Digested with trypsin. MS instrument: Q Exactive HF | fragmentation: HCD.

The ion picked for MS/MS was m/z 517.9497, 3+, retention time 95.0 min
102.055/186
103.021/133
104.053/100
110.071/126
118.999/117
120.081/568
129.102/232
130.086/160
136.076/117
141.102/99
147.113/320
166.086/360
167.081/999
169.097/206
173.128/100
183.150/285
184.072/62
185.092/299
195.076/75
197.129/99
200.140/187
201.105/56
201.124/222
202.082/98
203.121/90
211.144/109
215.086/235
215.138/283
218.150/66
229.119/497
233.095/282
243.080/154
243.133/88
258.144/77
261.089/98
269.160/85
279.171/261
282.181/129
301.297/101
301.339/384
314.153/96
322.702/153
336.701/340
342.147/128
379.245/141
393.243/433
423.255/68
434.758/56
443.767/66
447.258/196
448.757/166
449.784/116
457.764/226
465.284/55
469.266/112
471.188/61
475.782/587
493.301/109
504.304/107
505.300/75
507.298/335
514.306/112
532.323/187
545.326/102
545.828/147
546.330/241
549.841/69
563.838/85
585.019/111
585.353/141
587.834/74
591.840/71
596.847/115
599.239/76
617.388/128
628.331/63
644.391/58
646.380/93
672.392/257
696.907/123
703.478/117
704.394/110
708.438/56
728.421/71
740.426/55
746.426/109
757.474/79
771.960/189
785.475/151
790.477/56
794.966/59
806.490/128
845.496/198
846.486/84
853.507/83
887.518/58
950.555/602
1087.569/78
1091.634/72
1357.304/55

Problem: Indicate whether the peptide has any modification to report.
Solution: No modification to report.

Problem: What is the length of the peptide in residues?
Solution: Residue count: 13.

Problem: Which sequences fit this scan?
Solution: EMVELPLRHPALF
ID confidence: 99%
Other possibilities: nothing close

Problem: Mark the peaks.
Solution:
* 166.086 = y1
* 279.171 = y2
* 447.258 = y4
* 740.426 = y6
* 853.507 = y7
* 950.555 = y8
* 475.782 = y8++
* 532.323 = y9++
* 596.847 = y10++
* 646.380 = y11++
* 261.089 = b2
* 587.834 = y10-H2O++
* 243.080 = b2-H2O
* 342.147 = b3-H2O
* 471.188 = b4-H2O
* 1087.569 = b9-H2O
* 628.331 = b11-H2O++
* 102.055 = a1
* 233.095 = a2
* 282.181 = int. PAL
* 504.304 = int. PLRH
* 672.392 = int. PLRHPA
* 104.053 = immonium M
* 110.071 = immonium H
* 120.081 = immonium F